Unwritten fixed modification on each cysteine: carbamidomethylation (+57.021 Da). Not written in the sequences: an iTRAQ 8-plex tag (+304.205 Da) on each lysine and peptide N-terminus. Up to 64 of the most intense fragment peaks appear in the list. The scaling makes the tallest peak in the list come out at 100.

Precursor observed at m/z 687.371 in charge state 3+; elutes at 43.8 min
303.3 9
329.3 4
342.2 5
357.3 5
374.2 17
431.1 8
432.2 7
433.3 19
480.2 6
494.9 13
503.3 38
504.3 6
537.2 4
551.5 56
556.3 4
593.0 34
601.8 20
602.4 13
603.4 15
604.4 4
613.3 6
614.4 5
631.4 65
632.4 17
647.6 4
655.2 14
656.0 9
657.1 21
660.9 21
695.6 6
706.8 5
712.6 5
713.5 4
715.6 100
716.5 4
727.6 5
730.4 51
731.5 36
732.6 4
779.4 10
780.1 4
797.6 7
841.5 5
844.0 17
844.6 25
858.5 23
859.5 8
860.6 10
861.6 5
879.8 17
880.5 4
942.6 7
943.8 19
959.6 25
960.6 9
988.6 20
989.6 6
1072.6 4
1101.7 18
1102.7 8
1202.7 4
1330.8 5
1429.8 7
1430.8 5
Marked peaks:
303.3: y2 +QR
374.2: y3 +A
503.3: y4 +E
631.4: y5 +Q
730.4: y6 +V
858.5: y7 +Q
959.6: y8 +T
480.2: y8^2
1072.6: y9 +L
433.3: b1 +Q
603.4: b3 +GL
860.6: b5 +QE
988.6: b6 +Q
494.9: b6^2
1101.7: b7 +L
551.5: b7^2
1202.7: b8 +T
601.8: b8^2
1330.8: b9 +Q
1429.8: b10 +V
715.6: b10^2
779.4: b11^2 +Q
844.0: b12^2 +E
879.8: b13^2 +A
943.8: b14^2 +Q
357.3: y3-NH3
613.3: y5-H2O
841.5: y7-NH3
593.0: b8-H2O^2
657.1: b9-H2O^2 or y11-NH3^2
504.3: y4 13C
604.4: b3 13C
632.4: y5 13C
859.5: y7 13C
861.6: b5 13C
960.6: y8 13C
989.6: b6 13C
1102.7: b7 13C
1430.8: b10 13C
Sequence: QGLQEQLTQVQEAQR
Conf.: 0.99
Lower-ranked matches: none
Calculated monoisotopic mass: 2059.0965 Da
Backbone bonds with an ion: 12 of 14
Source protein: non-specific serine/threonine protein kinase (Cdc42bpg, D3Z837)
Observed mass: 2059.091 Da

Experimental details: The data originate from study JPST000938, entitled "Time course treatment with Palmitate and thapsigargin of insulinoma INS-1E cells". Origin (species): Rattus rattus. Proteolytic enzyme: trypsin. The measurements used LTQ Orbitrap Velos as the mass spectrometer and CID for fragmentation. MS2 resolution: low (0.5 m/z tolerance).